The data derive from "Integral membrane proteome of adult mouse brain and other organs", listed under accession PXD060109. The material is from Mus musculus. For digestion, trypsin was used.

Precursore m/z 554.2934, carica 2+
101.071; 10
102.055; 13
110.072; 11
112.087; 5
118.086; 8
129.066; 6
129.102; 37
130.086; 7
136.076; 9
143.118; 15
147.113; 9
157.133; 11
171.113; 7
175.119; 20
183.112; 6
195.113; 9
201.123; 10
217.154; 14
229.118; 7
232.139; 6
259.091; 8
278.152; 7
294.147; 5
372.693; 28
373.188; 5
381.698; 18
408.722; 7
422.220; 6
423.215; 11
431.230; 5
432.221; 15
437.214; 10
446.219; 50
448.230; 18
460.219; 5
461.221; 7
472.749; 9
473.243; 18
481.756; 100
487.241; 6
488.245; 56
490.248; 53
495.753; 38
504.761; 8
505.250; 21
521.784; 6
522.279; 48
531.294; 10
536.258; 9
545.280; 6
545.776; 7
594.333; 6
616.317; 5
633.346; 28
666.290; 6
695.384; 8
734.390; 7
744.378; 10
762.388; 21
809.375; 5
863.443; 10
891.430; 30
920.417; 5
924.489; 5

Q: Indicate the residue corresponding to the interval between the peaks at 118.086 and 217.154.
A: The match is valine (V): gap 99.068, residue mass 99.068.

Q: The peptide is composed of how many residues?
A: Number of residues: 9.

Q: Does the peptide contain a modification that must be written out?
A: None to report.

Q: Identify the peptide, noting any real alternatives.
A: RYQGKEEVV (0.99)

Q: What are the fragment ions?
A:
446.219 → b7++
495.753 → b8++
891.430 → b7
633.346 → b5
372.693 → b6-H2O++
505.250 → b4
762.388 → b6
448.230 → b3
381.698 → b6++
217.154 → y2
102.055 → imm(E)
744.378 → b6-H2O
437.214 → b7-H2O++
101.071 → imm(Q)
136.076 → imm(Y)
118.086 → y1
734.390 → a6
545.776 → precursor-NH3++
487.241 → b4-H2O
112.087 → imm(R-NH3)
616.317 → b5-NH3
373.188 → b6-NH3++